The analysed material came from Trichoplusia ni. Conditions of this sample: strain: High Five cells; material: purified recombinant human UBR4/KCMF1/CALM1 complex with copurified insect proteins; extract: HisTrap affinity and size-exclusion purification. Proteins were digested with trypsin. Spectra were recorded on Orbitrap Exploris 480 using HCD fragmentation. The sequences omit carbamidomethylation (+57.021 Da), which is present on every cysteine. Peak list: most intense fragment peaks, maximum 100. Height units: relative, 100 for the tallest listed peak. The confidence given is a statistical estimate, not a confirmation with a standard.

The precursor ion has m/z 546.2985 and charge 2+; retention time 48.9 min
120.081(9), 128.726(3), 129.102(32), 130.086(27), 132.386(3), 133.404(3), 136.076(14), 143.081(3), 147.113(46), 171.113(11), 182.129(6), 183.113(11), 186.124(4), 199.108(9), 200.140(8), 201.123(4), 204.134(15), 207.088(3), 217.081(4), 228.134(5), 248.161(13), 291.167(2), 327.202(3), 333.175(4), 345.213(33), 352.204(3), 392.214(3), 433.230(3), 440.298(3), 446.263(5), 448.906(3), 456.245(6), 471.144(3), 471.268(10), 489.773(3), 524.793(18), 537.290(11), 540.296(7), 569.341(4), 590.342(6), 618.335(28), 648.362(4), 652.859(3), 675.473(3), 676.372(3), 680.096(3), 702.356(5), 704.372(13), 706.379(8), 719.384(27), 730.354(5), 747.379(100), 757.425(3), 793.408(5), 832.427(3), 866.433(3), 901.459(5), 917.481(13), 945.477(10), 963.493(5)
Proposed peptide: [Carbamyl]-VRTAFEPTK
Match probability: 0.90
Molecular formula: C48H78N14O15
Calculated mass: 1090.5771 Da
Precursor mass error: +4.9 ppm
Explained intensity: 67%
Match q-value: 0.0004
Source protein: La-related protein 1-like (LOC113508673, A0A7E5X2W4)
Position in protein: 532-540
Identified fragments: 747.379 b6 | 147.113 y1 | 345.213 y3 | 129.102 y1-H2O | 618.335 b5 | 130.086 y1-NH3 | 719.384 a6 | 248.161 y2 | 917.481 a8 | 537.290 precursor-H2O 2+ | 171.113 internal PT-CO | 471.268 b4 | 945.477 b8 | 120.081 immonium F | 199.108 internal PT | 590.342 a5 | 456.245 y4-H2O | 730.354 b6-NH3 | 793.408 y7 | 327.202 y3-H2O | 143.081 b1